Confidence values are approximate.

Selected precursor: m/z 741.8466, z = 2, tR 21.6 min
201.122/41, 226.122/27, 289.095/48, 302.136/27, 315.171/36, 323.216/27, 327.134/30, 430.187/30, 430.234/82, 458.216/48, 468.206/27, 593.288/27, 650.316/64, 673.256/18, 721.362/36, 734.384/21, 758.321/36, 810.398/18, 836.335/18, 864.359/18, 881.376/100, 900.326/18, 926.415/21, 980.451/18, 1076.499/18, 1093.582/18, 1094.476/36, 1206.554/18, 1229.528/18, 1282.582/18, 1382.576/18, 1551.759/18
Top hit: VTSTNVC[+57.0215]AGYPEGK (confidence 99%)
Mods: carbamidomethylation on C7
Formula: C62H99N17O23S
Error: -2.3 ppm
Protein's organism: Mus musculus
Measured neutral mass: 1481.679 Da
Residues whose order the peaks leave open: V1-T2, S3-T4, P11-K14
Ion assignments: b2 = 201.122, internal C[+57.0215]AG = 289.095, y3-H2O = 315.171, y4 = 430.234, y5 = 593.288, y6 = 650.316, y7 = 721.362, y8-NH3 = 864.359, y8 = 881.376, y9 = 980.451, y10-H2O = 1076.499, y10 = 1094.476, y12 = 1282.582

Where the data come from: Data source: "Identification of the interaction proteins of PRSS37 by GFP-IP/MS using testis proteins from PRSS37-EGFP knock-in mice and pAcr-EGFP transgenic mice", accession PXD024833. The sample was taken from Mus musculus. Testis lysates immunoprecipitated with anti-GFP mAb magnetic beads; SDS elution, TCA precipitation, reduction/alkylation, trypsin digestion; nanoLC C18 90 min gradient on TripleTOF 5600, IDA mode. Sample conditions: material: testis; genotype: PRSS37-EGFP knock-in heterozygous; extract: anti-GFP immunoprecipitation. The protease here was trypsin. Run on TripleTOF 5600.